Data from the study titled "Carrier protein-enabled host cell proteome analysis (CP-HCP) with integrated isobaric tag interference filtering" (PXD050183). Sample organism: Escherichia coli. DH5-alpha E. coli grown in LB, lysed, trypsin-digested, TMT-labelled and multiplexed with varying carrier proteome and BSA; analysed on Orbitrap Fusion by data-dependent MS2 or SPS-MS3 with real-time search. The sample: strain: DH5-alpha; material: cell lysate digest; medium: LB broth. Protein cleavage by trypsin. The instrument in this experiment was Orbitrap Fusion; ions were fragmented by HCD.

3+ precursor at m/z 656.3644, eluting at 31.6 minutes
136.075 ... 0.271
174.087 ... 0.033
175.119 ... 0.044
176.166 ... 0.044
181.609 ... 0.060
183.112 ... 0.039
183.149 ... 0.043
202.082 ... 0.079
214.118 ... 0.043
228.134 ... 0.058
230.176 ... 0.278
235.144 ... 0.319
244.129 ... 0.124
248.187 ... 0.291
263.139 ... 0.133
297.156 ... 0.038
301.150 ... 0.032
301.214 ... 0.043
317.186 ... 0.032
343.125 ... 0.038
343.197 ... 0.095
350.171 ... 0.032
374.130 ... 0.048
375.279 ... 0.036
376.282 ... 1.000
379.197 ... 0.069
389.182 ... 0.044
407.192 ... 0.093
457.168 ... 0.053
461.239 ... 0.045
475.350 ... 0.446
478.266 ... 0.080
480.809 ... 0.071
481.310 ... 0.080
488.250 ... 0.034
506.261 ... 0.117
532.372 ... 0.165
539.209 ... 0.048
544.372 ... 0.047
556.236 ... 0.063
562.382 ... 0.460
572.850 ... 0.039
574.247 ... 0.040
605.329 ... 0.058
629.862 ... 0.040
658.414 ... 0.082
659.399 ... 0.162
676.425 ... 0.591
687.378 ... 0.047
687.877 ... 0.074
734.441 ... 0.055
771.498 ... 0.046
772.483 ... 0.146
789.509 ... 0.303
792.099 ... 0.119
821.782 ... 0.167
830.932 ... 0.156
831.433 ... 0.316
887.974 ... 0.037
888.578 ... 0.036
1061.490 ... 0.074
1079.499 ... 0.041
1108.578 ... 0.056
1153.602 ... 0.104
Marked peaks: 376.282 is y1 | 475.350 is y2 | 562.382 is y3 | 676.425 is y4 | 789.509 is y5 | 888.578 is y6 | 263.139 is b2 | 350.171 is b3 | 407.192 is b4 | 506.261 is b5 | 605.329 is b6 | 1079.499 is b11 | 544.372 is y3-H2O | 658.414 is y4-H2O | 659.399 is y4-NH3 | 771.498 is y5-H2O | 772.483 is y5-NH3 | 389.182 is b4-H2O | 488.250 is b5-H2O | 1061.490 is b11-H2O | 235.144 is a2 | 379.197 is a4 | 478.266 is a5 | 174.087 is NS-CO internal | 202.082 is NS internal | 214.118 is VN internal | 228.134 is LN internal | 244.129 is SGV internal | 301.150 is VNS internal | 343.197 is SGVV internal | 374.130 is NSGD internal | 136.075 is Y immonium
Putative IDs:
  VYSGVVNSGDTVLNSVK[+229.1629] | 99%
Modifications: a TMT 6/10/11-plex tag on K17 | Elemental formula: C83[13C]4H144N21[15N]O29 | Precursor mass error: +7.1 ppm | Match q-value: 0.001 | Protein's organism: Escherichia coli